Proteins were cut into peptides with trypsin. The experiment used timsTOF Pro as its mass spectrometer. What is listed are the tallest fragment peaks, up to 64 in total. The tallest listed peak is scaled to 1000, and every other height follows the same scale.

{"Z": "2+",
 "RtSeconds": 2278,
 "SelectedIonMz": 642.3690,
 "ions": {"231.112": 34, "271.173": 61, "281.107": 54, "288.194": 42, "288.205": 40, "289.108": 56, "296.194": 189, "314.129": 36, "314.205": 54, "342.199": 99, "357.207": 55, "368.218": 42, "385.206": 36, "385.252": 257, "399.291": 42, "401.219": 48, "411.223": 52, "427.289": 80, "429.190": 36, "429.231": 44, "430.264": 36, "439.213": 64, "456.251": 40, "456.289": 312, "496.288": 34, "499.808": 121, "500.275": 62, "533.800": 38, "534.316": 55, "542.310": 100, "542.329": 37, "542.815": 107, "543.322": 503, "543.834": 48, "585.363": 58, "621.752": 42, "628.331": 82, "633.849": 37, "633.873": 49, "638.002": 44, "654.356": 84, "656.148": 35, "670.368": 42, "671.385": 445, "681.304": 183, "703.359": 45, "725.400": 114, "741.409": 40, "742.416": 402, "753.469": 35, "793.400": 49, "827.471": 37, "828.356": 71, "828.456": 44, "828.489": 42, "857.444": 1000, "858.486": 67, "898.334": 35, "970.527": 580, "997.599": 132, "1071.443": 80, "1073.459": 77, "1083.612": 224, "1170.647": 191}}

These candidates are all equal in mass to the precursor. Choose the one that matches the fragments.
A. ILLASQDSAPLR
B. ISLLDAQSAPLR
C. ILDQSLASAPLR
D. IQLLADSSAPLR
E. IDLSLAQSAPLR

ISLLDAQSAPLR (B). The matched b and y ions number 7 for A, 16 for B, 9 for C, 7 for D and 12 for E.

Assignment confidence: 99%
Peaks accounted for:
mz,ion
271.173,y2-NH3
288.205,y2
296.194,b3-H2O
314.205,b3
342.199,internal-LLD
385.252,y3
399.291,a4
427.289,b4
429.231,y8^2+
456.289,y4
533.800,y10-NH3^2+
542.310,b5
543.322,y5
633.849,p-NH3^2+
654.356,y6-NH3
671.385,y6
725.400,y7-NH3
741.409,b7
742.416,y7
828.456,b8
857.444,y8
970.527,y9
1083.612,y10
1170.647,y11